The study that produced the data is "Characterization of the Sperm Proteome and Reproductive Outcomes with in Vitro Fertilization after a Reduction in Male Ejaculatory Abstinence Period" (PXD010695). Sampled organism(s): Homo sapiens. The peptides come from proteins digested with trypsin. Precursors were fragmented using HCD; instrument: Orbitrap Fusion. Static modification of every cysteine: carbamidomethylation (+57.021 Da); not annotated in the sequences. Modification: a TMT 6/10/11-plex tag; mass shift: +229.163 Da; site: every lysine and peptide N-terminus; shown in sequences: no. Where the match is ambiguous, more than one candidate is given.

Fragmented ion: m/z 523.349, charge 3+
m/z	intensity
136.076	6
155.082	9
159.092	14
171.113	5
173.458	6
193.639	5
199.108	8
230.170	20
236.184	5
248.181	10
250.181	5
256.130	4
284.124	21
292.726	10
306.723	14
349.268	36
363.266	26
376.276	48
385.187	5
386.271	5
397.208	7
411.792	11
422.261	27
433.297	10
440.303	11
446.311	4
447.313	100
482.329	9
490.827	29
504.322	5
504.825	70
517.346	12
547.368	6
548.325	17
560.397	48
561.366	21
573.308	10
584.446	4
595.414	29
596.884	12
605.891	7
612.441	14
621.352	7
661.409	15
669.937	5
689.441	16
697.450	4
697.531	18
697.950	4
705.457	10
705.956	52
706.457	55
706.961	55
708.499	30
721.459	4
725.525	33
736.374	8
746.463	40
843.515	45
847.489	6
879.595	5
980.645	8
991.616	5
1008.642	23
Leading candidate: QRKHLAK
Conf.: 85%
PTMs: only the fixed ones | Molecular formula: C62[13C]12H129N18[15N]3O15 | Theoretical neutral mass: 1567.0291 Da | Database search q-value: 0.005 | Species: Homo sapiens | Order not shown by the fragments: Q1-K3
Fragment matches:
| m/z | ion |
|---|---|
| 447.313 | y2 |
| 504.825 | b4++ |
| 376.276 | y1 |
| 560.397 | y3 |
| 1008.642 | b4 |
| 561.366 | b5++ |
| 230.170 | intact tag |
| 596.884 | b6++ |
| 517.346 | precursor-H2O+++ |
| 980.645 | a4 |
| 991.616 | b4-NH3 |
| 697.450 | y4 |